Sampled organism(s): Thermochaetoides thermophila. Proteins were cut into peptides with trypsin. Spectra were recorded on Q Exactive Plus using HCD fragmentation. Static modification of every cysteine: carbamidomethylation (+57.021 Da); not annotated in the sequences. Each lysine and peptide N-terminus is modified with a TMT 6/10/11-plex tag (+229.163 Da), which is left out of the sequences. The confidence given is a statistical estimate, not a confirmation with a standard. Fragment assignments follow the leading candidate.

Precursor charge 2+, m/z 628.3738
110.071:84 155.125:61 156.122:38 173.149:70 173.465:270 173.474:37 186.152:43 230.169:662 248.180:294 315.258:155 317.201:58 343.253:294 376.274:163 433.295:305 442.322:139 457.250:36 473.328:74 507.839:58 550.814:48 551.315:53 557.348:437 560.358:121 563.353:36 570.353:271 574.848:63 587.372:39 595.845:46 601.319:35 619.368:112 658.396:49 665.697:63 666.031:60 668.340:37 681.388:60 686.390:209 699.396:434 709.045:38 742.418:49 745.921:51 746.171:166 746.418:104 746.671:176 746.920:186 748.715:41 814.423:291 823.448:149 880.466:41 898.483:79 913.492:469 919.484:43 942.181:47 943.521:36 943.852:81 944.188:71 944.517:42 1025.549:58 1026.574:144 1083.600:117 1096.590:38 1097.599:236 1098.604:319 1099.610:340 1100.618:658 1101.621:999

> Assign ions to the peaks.
y1 (376.274) | y2 (433.295) | y3 (570.353) | y4 (699.396) | y5 (814.423) | y6 (913.492) | y6++ (457.250) | b1 (343.253) | b2 (442.322) | b3 (557.348) | b4 (686.390) | b5 (823.448) | b6 (880.466) | y4-H2O (681.388) | a1 (315.258) | a4 (658.396) | p-H2O++ (619.368) | immonium H (110.071) | intact tag (230.169)

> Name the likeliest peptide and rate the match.
IVDEHGK
Match probability: 99%

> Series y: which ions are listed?
y1, y2, y3, y4, y5 and y6.